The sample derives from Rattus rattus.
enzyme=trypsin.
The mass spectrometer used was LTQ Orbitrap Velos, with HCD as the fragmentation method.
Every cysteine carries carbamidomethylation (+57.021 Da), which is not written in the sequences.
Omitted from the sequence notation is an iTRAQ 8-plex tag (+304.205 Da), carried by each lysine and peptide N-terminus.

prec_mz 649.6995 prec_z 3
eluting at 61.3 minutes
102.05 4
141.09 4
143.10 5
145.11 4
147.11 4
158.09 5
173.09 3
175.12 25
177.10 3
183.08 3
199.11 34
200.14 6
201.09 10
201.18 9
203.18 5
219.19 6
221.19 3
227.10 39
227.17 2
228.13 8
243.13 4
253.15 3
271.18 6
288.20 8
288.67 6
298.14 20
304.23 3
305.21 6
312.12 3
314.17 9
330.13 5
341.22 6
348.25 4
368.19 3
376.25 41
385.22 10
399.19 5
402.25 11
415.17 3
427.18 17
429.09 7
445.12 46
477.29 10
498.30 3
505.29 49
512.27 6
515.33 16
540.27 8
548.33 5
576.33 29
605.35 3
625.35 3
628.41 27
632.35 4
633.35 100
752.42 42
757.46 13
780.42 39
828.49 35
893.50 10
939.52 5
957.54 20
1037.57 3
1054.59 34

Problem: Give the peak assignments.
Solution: 175.12 -> y(1) +R | 288.20 -> y(2) +L | 402.25 -> y(3) +N | 515.33 -> y(4) +L | 628.41 -> y(5) +L | 757.46 -> y(6) +E | 828.49 -> y(7) +A | 957.54 -> y(8) +E | 1054.59 -> y(9) +P | 376.25 -> b(1) +A | 505.29 -> b(2) +E | 576.33 -> b(3) +A | 633.35 -> b(4) +G | 780.42 -> b(5) +F | 893.50 -> b(6) +L | 158.09 -> y(1)-NH3 | 271.18 -> y(2)-NH3 | 385.22 -> y(3)-NH3 | 498.30 -> y(4)-NH3 | 939.52 -> y(8)-H2O | 1037.57 -> y(9)-NH3 | 348.25 -> a(1) | 477.29 -> a(2) | 548.33 -> a(3) | 605.35 -> a(4) | 752.42 -> a(5) | 173.09 -> internal EA-CO | 183.08 -> internal EA-H2O | 199.11 -> internal PE-CO | 200.14 -> internal LN-CO | 201.09 -> internal EA | 227.10 -> internal PE | 227.17 -> internal LL | 228.13 -> internal LN | 243.13 -> internal EL | 298.14 -> internal PEA | 312.12 -> internal EAE-H2O | 314.17 -> internal AEL | 330.13 -> internal EAE | 341.22 -> internal LLN | 427.18 -> internal PEAE | 540.27 -> internal PEAEL | 102.05 -> E immonium | 305.21 -> whole tag

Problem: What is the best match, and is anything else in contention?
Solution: AEAGFLPEAELLNLR
Confidence: 0.99

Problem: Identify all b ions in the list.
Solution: b1, b2, b3, b4, b5 and b6.